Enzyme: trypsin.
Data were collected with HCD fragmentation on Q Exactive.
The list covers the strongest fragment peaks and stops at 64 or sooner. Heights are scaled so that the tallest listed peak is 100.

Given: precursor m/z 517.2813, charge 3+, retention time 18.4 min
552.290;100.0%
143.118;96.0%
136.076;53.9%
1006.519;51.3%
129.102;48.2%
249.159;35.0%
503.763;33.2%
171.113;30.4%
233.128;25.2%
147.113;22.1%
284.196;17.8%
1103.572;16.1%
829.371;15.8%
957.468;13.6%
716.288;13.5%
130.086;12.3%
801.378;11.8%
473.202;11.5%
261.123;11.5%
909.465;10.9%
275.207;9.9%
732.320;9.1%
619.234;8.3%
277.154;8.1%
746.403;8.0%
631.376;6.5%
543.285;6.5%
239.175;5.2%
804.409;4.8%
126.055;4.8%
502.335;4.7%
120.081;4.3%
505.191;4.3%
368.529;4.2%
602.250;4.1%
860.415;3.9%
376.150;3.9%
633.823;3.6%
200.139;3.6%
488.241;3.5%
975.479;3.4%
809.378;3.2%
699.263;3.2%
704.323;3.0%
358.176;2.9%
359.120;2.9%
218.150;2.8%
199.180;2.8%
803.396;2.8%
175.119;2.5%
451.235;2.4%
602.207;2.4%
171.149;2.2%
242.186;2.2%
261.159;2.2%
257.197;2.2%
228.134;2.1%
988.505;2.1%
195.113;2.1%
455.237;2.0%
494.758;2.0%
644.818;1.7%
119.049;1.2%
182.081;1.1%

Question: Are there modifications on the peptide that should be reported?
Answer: None to report.

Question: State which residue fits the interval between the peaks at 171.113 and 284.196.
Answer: The two peaks differ by 113.083; this matches leucine or isoleucine (L/I), residue mass 113.084.

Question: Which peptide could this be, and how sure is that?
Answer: GIIYPPYDENIKK
Estimated confidence: 99%

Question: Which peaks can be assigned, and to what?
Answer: 129.102: y1-H2O | 130.086: y1-NH3 | 136.076: Y immonium | 143.118: a2 | 147.113: y1 | 171.113: b2 | 195.113: internal PP | 200.139: internal NI-CO | 228.134: internal NI | 233.128: internal YP-CO | 242.186: internal IK | 249.159: internal IY-CO | 257.197: y2-H2O | 261.123: internal YP | 275.207: y2 | 277.154: internal IY | 284.196: b3 | 358.176: internal YPP | 359.120: internal DEN | 376.150: internal PYD | 455.237: y7^2 | 473.202: internal PPYD | 494.758: y8-H2O^2 | 502.335: y4 | 503.763: y8^2 | 505.191: internal PYDE | 543.285: y9-H2O^2 | 552.290: y9^2 | 619.234: internal PYDEN | 631.376: y5 | 633.823: y10^2 | 716.288: internal PPYDEN | 732.320: internal PYDENI | 746.403: y6 | 909.465: y7 | 988.505: y8-H2O | 1006.519: y8 | 1103.572: y9

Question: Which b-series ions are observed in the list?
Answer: b2 and b3.